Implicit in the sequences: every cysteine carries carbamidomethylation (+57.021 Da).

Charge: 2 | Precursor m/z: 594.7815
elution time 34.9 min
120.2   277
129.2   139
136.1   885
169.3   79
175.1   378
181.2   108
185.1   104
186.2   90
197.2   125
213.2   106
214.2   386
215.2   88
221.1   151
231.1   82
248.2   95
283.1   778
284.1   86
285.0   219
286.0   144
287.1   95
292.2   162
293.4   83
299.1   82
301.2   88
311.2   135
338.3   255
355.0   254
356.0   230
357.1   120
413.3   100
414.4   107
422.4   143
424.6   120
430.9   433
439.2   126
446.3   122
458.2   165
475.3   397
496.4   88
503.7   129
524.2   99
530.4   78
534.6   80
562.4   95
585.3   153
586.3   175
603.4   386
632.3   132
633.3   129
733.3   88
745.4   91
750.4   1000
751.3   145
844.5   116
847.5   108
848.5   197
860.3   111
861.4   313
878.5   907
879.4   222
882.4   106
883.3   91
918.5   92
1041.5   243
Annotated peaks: 136.1 immonium Y, 175.1 y1, 283.1 a2, 311.2 b2, 338.3 y2, 439.2 b3, 458.2 y3-NH3, 475.3 y3, 603.4 y4, 733.3 y5-NH3, 750.4 y5, 751.3 y5 iso1, 861.4 y6-NH3, 878.5 y6, 879.4 y6 iso1, 1041.5 y7
Peptide matches:
1) FYQFQHYR - 0.99
PTMs: none; Formula: C58H73N15O13; Mass error: -2.3 ppm; Matched intensity: 50%; Backbone bonds with an ion: 7 of 7; From protein: Exosome RNA helicase MTR4 (MTREX, P42285); Position in protein: 589-596; Measured neutral mass: 1187.548 Da; Termini: one end was not made by the enzyme; Residues whose order the peaks leave open: none

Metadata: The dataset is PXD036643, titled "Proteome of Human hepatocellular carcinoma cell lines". Organism(s): Homo sapiens. Experimental condition: run type: fraction series; strain: HCCLM3; material: cultured cells; health: hepatocellular carcinoma; medium: DMEM with 10% fetal bovine serum; extract: whole-cell lysate tryptic peptides, high-pH reversed-phase fractionated; fraction: 5. Digestion protease: trypsin. Instrument = Q Exactive HF; fragmentation = HCD. MS2 resolution: low (0.5 m/z tolerance).